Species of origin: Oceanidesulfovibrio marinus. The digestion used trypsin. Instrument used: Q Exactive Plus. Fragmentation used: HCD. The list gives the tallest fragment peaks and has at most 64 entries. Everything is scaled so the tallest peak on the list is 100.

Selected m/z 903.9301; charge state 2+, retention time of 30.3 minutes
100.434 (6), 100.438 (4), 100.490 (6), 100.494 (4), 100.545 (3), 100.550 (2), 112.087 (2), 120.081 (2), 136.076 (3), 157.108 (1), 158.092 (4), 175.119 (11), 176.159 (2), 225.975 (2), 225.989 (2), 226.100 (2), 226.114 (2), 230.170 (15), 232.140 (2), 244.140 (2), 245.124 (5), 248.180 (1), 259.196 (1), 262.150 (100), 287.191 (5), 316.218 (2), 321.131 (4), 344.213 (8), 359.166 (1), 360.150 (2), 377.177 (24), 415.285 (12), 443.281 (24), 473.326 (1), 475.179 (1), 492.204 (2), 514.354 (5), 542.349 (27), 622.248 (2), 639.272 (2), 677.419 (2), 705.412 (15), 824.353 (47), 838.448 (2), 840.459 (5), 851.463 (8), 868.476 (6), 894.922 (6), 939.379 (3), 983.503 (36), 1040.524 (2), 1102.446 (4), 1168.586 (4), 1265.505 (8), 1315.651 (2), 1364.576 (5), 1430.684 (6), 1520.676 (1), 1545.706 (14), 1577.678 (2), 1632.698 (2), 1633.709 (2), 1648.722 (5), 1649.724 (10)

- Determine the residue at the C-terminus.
  R = arginine.

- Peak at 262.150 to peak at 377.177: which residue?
  Delta = 115.027; match: aspartate (D) (residue mass 115.027).

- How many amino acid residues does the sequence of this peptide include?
  It contains 14 residues.

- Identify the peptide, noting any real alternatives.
  [TMT6plex]-GGVVYYDGQFDDSR
Probability: 0.99

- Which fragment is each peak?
  262.15 = y2, 824.35 = y7, 983.50 = b7, 542.35 = b4, 377.18 = y3, 443.28 = b3, 230.17 = cleaved tag, 705.41 = b5, 1545.71 = b12, 415.29 = a3, 175.12 = y1, 344.21 = b2, 1265.51 = y10, 894.92 = p-H2O^2, 868.48 = b6, 1430.68 = b11, 245.12 = y2-NH3, 1364.58 = y11, 287.19 = b1, 514.35 = a4, 1102.45 = y9, 158.09 = y1-NH3, 1168.59 = b9, 136.08 = imm. Y, 939.38 = y8, 1040.52 = b8, 622.25 = y5-NH3, 316.22 = a2, 677.42 = a5, 639.27 = y5, 360.15 = y3-NH3, 112.09 = imm. R-NH3, 120.08 = imm. F, 244.14 = y2-H2O, 492.20 = y4, 1315.65 = b10, 359.17 = y3-H2O, 157.11 = y1-H2O, 259.20 = a1, 1520.68 = y13, 475.18 = y4-NH3

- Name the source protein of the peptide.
  FAD-dependent oxidoreductase (DQK91_16770, A0A6P1ZDK9), residues 154 to 167; it is shared, with other genes numbering 1.